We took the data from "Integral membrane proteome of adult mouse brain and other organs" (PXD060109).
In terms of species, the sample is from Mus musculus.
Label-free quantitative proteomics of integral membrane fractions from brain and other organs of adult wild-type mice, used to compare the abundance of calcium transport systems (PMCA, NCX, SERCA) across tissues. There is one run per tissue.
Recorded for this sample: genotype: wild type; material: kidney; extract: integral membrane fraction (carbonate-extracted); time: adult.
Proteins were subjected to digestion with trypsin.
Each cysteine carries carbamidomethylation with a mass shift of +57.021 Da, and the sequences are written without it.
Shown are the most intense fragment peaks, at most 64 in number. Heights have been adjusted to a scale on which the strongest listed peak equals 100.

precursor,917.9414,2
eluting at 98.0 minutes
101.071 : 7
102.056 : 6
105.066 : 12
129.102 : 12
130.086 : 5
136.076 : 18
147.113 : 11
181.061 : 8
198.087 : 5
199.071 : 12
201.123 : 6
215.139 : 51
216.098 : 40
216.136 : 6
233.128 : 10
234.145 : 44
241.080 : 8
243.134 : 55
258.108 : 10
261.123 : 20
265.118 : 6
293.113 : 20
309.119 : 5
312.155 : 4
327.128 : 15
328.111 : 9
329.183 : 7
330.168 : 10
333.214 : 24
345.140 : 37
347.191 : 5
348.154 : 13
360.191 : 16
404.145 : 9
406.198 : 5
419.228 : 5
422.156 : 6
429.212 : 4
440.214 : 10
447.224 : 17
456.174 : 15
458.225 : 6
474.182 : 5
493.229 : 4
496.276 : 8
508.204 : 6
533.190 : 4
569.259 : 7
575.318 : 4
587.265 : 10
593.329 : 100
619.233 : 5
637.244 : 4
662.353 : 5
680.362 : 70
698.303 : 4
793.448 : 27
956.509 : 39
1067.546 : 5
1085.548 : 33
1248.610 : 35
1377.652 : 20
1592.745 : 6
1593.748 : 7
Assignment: LESQEYEYLSPYVSK, secure
Mods: none
Formula: C84H123N17O29
Calculated monoisotopic mass: 1833.8673 Da
Matched intensity: 91%
Bond coverage: 13 of 14
Protein match: Chloride intracellular channel protein (Clic5, A0A668KLB7)
Residues: 48-62
Precursor neutral mass: 1833.868 Da
Stretches of unproven order: L1-E2
Peak labels: 101.071 imm(Q), 102.056 imm(E), 129.102 y1-H2O, 130.086 y1-NH3, 136.076 imm(Y), 147.113 y1, 198.087 internal SQ-H2O, 201.123 internal LS, 215.139 a2, 216.098 internal SQ, 216.136 y2-H2O, 233.128 internal PY-CO, 234.145 y2, 243.134 b2, 258.108 internal QE, 261.123 internal PY, 265.118 internal EY-CO, 293.113 internal EY, 312.155 b3-H2O, 327.128 internal ESQ-H2O, 330.168 b3, 333.214 y3, 345.140 internal ESQ, 348.154 internal SPY, 360.191 internal PYV, 404.145 internal EYE-H2O, 406.198 internal EYL, 422.156 internal EYE, 440.214 b4-H2O, 447.224 internal SPYV, 456.174 internal YEY, 458.225 b4, 474.182 internal ESQE, 493.229 internal EYLS, 496.276 y4, 508.204 internal SQEY, 569.259 b5-H2O, 575.318 y5-H2O, 587.265 b5, 593.329 y5, 662.353 y6-H2O, 680.362 y6, 793.448 y7, 956.509 y8, 1067.546 y9-H2O, 1085.548 y9, 1248.610 y10, 1377.652 y11, 1592.745 y13, 1593.748 y13 isotope